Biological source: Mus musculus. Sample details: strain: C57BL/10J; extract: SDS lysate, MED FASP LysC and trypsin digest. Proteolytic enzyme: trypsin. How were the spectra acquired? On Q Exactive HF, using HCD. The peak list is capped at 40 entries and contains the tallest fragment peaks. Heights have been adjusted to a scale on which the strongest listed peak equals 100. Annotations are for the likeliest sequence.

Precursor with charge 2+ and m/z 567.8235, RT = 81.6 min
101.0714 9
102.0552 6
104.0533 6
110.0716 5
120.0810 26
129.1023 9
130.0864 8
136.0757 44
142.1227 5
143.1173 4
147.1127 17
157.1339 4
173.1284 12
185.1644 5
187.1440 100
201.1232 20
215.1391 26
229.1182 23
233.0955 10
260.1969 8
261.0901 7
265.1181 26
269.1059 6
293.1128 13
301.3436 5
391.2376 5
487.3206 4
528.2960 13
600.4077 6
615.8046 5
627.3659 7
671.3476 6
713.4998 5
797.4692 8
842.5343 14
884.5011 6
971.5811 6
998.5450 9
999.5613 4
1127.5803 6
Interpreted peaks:
mz,ion
147.11,y1
260.20,y2
487.32,y4
600.41,y5
842.53,y7
971.58,y8
293.11,b2
129.10,y1-H2O
130.09,y1-NH3
265.12,a2
101.07,Imm-Q
102.06,Imm-E
136.08,Imm-Y
Potential peptides:
1. YEELLQVIK - 99%
Elemental formula: C53H87N11O16
Monoisotopic mass: 1133.6332 Da
Matched intensity: 34%
Bonds covered: 6 of 8
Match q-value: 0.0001
Protein match: NADPH-dependent 3-demethoxyubiquinone 3-hydroxylase, mitochondrial (Coq7, P97478)
Residues the ladder does not order: E3-L4, Q6-V7
Probable second peptide in the scan: TIVEMENSGLVHMLK, 3+, precursor 567.62. Ions: b2 215.14, y3 391.24, y4 528.30, y5 627.37, y7 797.47, y8 884.50, y9 998.55, y10 1127.58